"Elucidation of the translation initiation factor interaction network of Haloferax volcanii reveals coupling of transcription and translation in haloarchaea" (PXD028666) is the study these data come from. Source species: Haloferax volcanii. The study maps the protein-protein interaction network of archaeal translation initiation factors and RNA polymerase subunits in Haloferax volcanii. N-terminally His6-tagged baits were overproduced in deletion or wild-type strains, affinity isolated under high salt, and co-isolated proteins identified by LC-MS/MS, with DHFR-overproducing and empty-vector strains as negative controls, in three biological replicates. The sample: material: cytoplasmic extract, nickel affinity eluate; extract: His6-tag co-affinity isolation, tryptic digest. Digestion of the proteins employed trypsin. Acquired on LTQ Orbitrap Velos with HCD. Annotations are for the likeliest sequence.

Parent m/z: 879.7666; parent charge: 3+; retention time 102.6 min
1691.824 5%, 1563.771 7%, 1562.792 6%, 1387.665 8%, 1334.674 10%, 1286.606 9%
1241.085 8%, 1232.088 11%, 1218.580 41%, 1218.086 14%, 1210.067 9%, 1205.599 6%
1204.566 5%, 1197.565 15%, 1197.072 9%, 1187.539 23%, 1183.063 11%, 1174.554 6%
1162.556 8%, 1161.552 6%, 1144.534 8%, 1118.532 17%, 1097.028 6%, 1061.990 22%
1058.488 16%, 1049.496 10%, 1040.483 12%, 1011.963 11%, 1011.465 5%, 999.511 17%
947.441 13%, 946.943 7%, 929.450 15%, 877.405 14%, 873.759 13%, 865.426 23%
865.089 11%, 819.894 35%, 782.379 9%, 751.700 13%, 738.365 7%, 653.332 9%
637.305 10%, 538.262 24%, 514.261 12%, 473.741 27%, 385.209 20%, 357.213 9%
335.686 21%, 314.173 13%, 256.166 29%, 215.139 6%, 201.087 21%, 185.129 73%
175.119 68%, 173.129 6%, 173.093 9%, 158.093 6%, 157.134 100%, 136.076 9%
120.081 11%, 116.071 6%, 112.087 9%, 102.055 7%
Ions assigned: 102.055 = imm. E, 112.087 = imm. R-NH3, 120.081 = imm. F, 136.076 = imm. Y, 157.134 = a2, 158.093 = y1-NH3, 173.093 = int AT, 175.119 = y1, 185.129 = b2, 201.087 = int AE, 215.139 = int LT, 256.166 = b3, 314.173 = int LAE, 335.686 = y5++, 357.213 = a4, 385.209 = b4, 473.741 = y7++, 514.261 = y4, 538.262 = y8++, 653.332 = y5-NH3, 738.365 = y12++, 782.379 = y6-NH3, 819.894 = y13++, 873.759 = precursor-H2O+++, 877.405 = y14++, 929.450 = y7-NH3, 946.943 = y15-NH3++, 947.441 = y15-NH3++ M+1, 999.511 = b9, 1011.465 = y16-NH3++, 1011.963 = y16-NH3++ M+1, 1058.488 = y8-NH3, 1061.990 = y17-NH3++, 1118.532 = y18-NH3++, 1187.539 = y9-NH3, 1204.566 = y9, 1218.086 = y20-H2O++, 1218.580 = y20-NH3++, 1232.088 = b21++, 1286.606 = y10-NH3, 1691.824 = b15
Sequence: ALAELTERDYATVEEFERD[-18.0106]LER, 65%; else ALAELTERDYATVEEFERDLE[-18.0106]R, 25%
Too few site-determining ions to place the modification firmly.